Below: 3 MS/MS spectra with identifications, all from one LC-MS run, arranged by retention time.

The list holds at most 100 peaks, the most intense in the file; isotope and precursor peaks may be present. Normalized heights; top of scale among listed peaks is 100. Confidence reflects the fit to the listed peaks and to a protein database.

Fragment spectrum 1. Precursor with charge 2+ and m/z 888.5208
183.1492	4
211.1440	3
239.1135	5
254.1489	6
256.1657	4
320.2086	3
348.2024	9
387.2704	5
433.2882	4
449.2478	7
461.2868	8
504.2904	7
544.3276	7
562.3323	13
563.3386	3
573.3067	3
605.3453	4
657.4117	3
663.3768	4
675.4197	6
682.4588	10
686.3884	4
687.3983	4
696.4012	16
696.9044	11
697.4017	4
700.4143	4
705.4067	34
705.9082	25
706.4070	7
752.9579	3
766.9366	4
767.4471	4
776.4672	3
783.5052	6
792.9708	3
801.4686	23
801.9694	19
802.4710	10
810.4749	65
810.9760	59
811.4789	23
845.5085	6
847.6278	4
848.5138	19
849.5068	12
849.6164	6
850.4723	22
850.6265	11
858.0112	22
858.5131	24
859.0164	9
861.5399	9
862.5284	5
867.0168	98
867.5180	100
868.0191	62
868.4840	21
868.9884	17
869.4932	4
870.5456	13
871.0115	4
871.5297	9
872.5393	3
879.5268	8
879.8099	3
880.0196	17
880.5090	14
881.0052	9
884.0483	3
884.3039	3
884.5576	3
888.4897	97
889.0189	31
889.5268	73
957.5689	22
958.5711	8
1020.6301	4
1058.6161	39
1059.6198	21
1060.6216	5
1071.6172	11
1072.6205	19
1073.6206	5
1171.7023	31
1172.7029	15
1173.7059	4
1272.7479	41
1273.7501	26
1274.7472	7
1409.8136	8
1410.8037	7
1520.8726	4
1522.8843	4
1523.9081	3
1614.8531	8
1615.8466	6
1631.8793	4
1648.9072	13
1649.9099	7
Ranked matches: {"[+43.0058]-LPLHTLTSSTPVVLVR": "near certain, 99%"}
Marked peaks: [(810.4749, "y15^2+"), (810.9760, "y15^2+ isotope"), (1272.7479, "y12"), (1058.6161, "y10"), (705.4067, "y13^2+"), (1171.7023, "y11"), (1273.7501, "y12 isotope"), (705.9082, "y13^2+ isotope"), (801.4686, "b15^2+"), (811.4789, "y15^2+ 2nd isotope"), (957.5689, "y9"), (1059.6198, "y10 isotope"), (801.9694, "b15^2+ isotope"), (696.4012, "y13-18^2+"), (1172.7029, "y11 isotope"), (562.3323, "internal PLHTL"), (870.5456, "y8"), (696.9044, "y13-18^2+ isotope"), (682.4588, "y6"), (802.4710, "b15^2+ 2nd isotope"), (348.2024, "internal PLH"), (1409.8136, "y13"), (958.5711, "y9 isotope"), (504.2904, "b4"), (1274.7472, "y12 2nd isotope"), (449.2478, "internal PLHT"), (706.4070, "y13^2+ 2nd isotope"), (254.1489, "b2"), (783.5052, "y7"), (239.1135, "internal HT"), (387.2704, "y3"), (1060.6216, "y10 2nd isotope"), (1522.8843, "y14"), (697.4017, "y13-18^2+ 2nd isotope"), (1173.7059, "y11 2nd isotope"), (686.3884, "b13-18^2+"), (663.3768, "internal PLHTLT"), (700.4143, "b6-18"), (183.1492, "internal PL-28"), (563.3386, "internal PLHTL isotope"), (211.1440, "internal PL")]

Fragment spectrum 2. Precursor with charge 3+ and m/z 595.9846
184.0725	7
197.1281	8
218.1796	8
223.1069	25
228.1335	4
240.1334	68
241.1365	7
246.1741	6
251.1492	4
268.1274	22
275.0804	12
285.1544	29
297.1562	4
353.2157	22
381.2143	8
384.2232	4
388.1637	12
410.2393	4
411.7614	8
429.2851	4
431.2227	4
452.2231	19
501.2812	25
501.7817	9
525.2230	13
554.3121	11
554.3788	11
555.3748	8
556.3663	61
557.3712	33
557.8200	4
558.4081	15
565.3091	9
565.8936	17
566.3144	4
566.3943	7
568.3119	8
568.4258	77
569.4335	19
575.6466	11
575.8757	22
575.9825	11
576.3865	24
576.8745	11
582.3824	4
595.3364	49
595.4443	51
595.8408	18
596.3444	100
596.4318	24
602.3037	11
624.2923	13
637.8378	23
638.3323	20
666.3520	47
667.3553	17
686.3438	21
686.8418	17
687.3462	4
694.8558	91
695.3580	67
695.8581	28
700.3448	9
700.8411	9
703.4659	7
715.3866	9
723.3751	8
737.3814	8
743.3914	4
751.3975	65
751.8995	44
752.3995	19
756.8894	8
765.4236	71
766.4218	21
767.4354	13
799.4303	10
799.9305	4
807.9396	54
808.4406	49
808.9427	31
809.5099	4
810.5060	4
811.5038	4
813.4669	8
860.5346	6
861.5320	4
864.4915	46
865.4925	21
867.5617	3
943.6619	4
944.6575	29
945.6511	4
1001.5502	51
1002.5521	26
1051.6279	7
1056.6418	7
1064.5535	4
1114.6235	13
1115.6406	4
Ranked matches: {"[+43.0058]-QLLNC[+57.0215]LHVVTLYNR": "near certain, 99%"}
Marked peaks: [(694.8558, "y11^2+"), (765.4236, "y6"), (695.3580, "y11^2+ isotope"), (751.3975, "y12^2+"), (807.9396, "y13^2+"), (1001.5502, "y8"), (808.4406, "y13^2+ isotope"), (666.3520, "y5"), (864.4915, "y7"), (751.8995, "y12^2+ isotope"), (808.9427, "y13^2+ 2nd isotope"), (285.1544, "b2"), (695.8581, "y11^2+ 2nd isotope"), (1002.5521, "y8 isotope"), (501.2812, "y8^2+"), (637.8378, "y10^2+"), (268.1274, "b2-17"), (766.4218, "y6 isotope"), (686.3438, "y11-17^2+"), (865.4925, "y7 isotope"), (452.2231, "y3"), (752.3995, "y12^2+ 2nd isotope"), (667.3553, "y5 isotope"), (686.8418, "y11-17^2+ isotope"), (1114.6235, "y9"), (525.2230, "internal NC[+57.0215]LH"), (275.0804, "internal NC[+57.0215]"), (388.1637, "internal LNC[+57.0215]"), (799.4303, "y13-17^2+"), (501.7817, "y8^2+ isotope"), (565.3091, "y4"), (381.2143, "b3-17"), (228.1335, "internal LN"), (799.9305, "y13-17^2+ isotope"), (557.8200, "y9^2+"), (251.1492, "internal LH"), (687.3462, "y11-17^2+ 2nd isotope"), (566.3144, "y4 isotope")]

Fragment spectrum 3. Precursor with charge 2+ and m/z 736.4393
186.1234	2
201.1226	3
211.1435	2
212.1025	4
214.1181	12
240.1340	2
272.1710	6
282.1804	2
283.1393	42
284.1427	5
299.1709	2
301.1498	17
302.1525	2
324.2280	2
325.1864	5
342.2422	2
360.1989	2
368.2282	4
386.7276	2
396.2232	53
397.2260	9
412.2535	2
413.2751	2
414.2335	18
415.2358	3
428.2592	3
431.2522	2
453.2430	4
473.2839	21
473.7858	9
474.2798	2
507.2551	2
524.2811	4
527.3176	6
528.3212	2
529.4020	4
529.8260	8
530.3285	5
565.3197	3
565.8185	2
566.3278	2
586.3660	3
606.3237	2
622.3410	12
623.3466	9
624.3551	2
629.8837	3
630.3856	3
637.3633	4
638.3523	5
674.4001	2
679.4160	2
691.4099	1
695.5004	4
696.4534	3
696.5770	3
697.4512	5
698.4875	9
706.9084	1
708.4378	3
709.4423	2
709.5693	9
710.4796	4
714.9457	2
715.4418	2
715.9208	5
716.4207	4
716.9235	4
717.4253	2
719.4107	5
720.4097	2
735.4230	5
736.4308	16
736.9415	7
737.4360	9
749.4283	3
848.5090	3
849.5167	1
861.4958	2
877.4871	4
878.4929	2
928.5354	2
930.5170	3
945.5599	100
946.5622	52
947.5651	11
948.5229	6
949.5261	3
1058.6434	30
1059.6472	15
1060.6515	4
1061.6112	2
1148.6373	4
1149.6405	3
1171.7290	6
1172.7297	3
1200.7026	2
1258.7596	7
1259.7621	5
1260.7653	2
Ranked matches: {"[+43.0058]-AVSILPLLGHGVPR": "near certain, 99%"}
Marked peaks: [(945.5599, "y9"), (396.2232, "b4-18"), (946.5622, "y9 isotope"), (283.1393, "b3-18"), (1058.6434, "y10"), (473.2839, "y9^2+"), (414.2335, "b4"), (301.1498, "b3"), (1059.6472, "y10 isotope"), (622.3410, "y6"), (214.1181, "b2"), (947.5651, "y9 2nd isotope"), (397.2260, "b4-18 isotope"), (623.3466, "y6 isotope"), (473.7858, "y9^2+ isotope"), (529.8260, "y10^2+"), (1258.7596, "y12"), (272.1710, "y2"), (527.3176, "b5"), (1171.7290, "y11"), (1259.7621, "y12 isotope"), (530.3285, "y10^2+ isotope"), (284.1427, "b3-18 isotope"), (1060.6515, "y10 2nd isotope"), (565.3197, "y5"), (586.3660, "y11^2+"), (415.2358, "b4 isotope"), (1172.7297, "y11 isotope"), (428.2592, "y4"), (629.8837, "y12^2+"), (201.1226, "internal SI"), (630.3856, "y12^2+ isotope"), (848.5090, "y8"), (624.3551, "y6 2nd isotope"), (679.4160, "y13^2+"), (928.5354, "y9-17"), (566.3278, "y5 isotope"), (302.1525, "b3 isotope"), (528.3212, "b5 isotope"), (211.1435, "internal LP"), (413.2751, "internal VSIL"), (1260.7653, "y12 2nd isotope"), (324.2280, "internal ILP"), (1200.7026, "b12"), (186.1234, "a2"), (849.5167, "y8 isotope")]

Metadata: The sample was sourced from Homo sapiens. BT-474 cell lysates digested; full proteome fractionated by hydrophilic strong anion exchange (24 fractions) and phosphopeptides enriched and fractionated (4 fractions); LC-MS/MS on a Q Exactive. Conditions of this sample: strain: BT-474; material: cultured breast cancer cells; extract: full proteome, hydrophilic strong anion exchange fractionation; fraction: 2. The proteins were cleaved with trypsin. The experiment used HCD for fragmentation.